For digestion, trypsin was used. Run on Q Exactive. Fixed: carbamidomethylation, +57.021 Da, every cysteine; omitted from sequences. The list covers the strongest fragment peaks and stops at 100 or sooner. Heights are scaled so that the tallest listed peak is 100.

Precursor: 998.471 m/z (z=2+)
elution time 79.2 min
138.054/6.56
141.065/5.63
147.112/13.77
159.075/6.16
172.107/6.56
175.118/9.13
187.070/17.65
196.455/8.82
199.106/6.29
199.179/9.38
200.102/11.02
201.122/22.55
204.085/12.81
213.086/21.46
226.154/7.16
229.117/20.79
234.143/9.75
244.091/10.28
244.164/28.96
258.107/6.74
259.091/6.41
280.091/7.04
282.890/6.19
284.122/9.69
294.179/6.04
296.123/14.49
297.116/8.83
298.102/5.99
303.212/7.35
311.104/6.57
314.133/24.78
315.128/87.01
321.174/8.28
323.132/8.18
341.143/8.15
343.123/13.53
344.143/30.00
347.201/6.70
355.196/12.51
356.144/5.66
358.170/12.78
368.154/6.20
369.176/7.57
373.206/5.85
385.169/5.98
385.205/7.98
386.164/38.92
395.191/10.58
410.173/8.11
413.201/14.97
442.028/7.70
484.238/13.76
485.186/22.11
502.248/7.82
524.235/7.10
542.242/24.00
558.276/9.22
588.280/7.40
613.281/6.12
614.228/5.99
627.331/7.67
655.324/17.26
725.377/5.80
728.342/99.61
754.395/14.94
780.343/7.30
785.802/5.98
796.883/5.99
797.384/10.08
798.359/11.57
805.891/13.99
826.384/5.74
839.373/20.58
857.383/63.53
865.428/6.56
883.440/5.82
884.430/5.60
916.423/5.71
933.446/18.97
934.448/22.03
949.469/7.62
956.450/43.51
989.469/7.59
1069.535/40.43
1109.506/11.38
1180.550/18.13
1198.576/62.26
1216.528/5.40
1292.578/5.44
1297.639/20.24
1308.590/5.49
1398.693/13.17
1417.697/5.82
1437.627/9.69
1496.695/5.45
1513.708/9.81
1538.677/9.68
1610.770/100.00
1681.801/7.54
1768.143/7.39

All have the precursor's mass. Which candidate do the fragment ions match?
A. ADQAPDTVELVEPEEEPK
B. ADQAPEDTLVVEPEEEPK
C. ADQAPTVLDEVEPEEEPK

A

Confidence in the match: 0.99
Assignments:
| m/z | ion |
|---|---|
| 147.112 | y1+ |
| 159.075 | a2+ |
| 172.107 | internal QA-CO |
| 187.070 | b2+ |
| 200.102 | internal QA |
| 201.122 | internal TV |
| 213.086 | internal PD |
| 226.154 | y2-H2O+ |
| 229.117 | internal VE |
| 244.091 | internal DQ |
| 244.164 | y2+ |
| 259.091 | internal EE |
| 284.122 | internal APD |
| 296.123 | internal PDT-H2O |
| 297.116 | b3-H2O+ |
| 298.102 | b3-NH3+ |
| 314.133 | internal PDT |
| 315.128 | b3+ |
| 355.196 | y3-H2O+ |
| 356.144 | internal EPE |
| 358.170 | a4+ |
| 368.154 | b4-H2O+ |
| 373.206 | y3+ |
| 385.169 | internal APDT |
| 386.164 | b4+ |
| 413.201 | internal PDTV |
| 484.238 | y4-H2O+ |
| 485.186 | internal EPEE |
| 502.248 | y4+ |
| 542.242 | internal PDTVE |
| 613.281 | y5-H2O+ |
| 655.324 | internal PDTVEL |
| 728.342 | y6+ |
| 780.343 | b8-H2O+ |
| 796.883 | y14-H2O++ |
| 797.384 | y14-H2O++ isotope |
| 798.359 | b8+ |
| 805.891 | y14++ |
| 839.373 | y7-H2O+ |
| 857.383 | y7+ |
| 956.450 | y8+ |
| 989.469 | precursor-H2O++ |
| 1069.535 | y9+ |
| 1198.576 | y10+ |
| 1297.639 | y11+ |
| 1398.693 | y12+ |
| 1496.695 | y13-NH3+ |
| 1513.708 | y13+ |
| 1610.770 | y14+ |
| 1681.801 | y15+ |